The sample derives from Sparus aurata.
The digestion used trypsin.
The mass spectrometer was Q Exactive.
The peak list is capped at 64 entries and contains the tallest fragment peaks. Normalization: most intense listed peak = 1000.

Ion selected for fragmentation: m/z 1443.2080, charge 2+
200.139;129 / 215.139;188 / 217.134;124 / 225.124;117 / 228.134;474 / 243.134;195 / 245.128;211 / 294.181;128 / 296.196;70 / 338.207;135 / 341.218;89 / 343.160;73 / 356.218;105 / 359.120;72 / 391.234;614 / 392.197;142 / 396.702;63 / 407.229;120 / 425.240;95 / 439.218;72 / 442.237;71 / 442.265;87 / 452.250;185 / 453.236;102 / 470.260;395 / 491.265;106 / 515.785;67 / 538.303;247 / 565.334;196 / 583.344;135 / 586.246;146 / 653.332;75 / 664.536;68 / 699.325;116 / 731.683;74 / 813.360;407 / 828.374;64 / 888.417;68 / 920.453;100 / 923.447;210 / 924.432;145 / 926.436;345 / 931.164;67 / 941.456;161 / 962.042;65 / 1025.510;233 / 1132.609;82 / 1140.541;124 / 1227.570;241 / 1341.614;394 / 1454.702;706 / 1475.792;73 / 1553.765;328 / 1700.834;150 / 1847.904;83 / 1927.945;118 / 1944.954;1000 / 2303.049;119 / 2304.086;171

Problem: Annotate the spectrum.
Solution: 294.181 y2+ +FK | 391.234 y3+ +P | 538.303 y4+ +F | 653.332 y5+ +D | 813.360 y6+ +C(+57.02) | 926.436 y7+ +I | 1025.510 y8+ +V | 1140.541 y9+ +D | 1227.570 y10+ +S | 1341.614 y11+ +N | 1454.702 y12+ +L | 1553.765 y13+ +V | 1700.834 y14+ +F | 1847.904 y15+ +F | 1944.954 y16+ +P | 2303.049 y19+ +DNE | 243.134 b2+ +EL | 356.218 b3+ +L | 470.260 b4+ +N | 583.344 b5+ +I | 941.456 b8+ +DNE | 1927.945 y16-NH3+ | 225.124 b2-H2O+ | 338.207 b3-H2O+ | 452.250 b4-H2O+ | 453.236 b4-NH3+ | 565.334 b5-H2O+ | 923.447 b8-H2O+ | 924.432 b8-NH3+ | 215.139 a2+ | 442.265 a4+ | 200.139 LN-CO internal | 217.134 PF-CO internal | 228.134 LN internal | 245.128 PF internal | 341.218 LLN internal | 343.160 NID internal | 359.120 DNE internal | 392.197 PFF internal | 491.265 PFFV internal

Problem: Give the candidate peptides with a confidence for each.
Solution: ELLNIDNEPFFVLNSDVIC(+57.02)DFPFK
How sure: secure

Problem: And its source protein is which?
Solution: mannose-1-phosphate guanylyltransferase (GMPPB, A0A671XWE4), residues 100 to 123.

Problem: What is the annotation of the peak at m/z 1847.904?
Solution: mz=1847.904; ion=y15+; description=the last 15 residues (FFVLNSDVICDFPFK), charge 1+

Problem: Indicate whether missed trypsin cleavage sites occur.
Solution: Count: 0.

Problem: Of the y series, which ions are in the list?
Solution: y2, y3, y4, y5, y6, y7, y8, y9, y10, y11, y12, y13, y14, y15, y16 and y19.